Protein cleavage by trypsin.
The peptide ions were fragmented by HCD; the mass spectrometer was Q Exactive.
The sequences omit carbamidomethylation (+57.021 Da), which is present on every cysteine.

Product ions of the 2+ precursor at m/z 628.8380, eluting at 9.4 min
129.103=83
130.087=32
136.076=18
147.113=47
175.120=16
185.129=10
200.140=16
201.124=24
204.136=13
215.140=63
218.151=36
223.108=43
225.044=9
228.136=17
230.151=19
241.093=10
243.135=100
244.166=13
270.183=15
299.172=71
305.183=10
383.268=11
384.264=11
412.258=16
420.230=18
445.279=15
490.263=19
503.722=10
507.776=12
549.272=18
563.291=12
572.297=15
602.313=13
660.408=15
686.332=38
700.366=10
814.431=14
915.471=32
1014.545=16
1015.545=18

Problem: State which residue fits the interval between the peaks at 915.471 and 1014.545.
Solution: The step is 99.074; valine (V) has residue mass 99.068 and matches it.

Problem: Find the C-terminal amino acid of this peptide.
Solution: Lysine [K].

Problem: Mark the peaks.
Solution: 147.113 -> y1, 218.151 -> y2, 420.230 -> y4, 549.272 -> y5, 686.332 -> y6, 814.431 -> y7, 915.471 -> y8, 1014.545 -> y9, 507.776 -> y9(2+), 572.297 -> y10(2+), 243.135 -> b2, 129.103 -> y1-H2O, 130.087 -> y1-NH3, 200.140 -> y2-H2O, 201.124 -> y2-NH3, 563.291 -> y10-H2O(2+), 215.140 -> a2, 230.151 -> internal TK, 1015.545 -> y9 M+1

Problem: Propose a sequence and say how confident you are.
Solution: IEVTKHEAMAK
Match confidence: firm

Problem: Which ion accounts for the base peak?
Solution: Ion: b2. m/z: 243.135. Corresponds to the first 2 residues (IE), charge 1+.

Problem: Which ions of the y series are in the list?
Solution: y1, y2, y4, y5, y6, y7, y8, y9 and y10.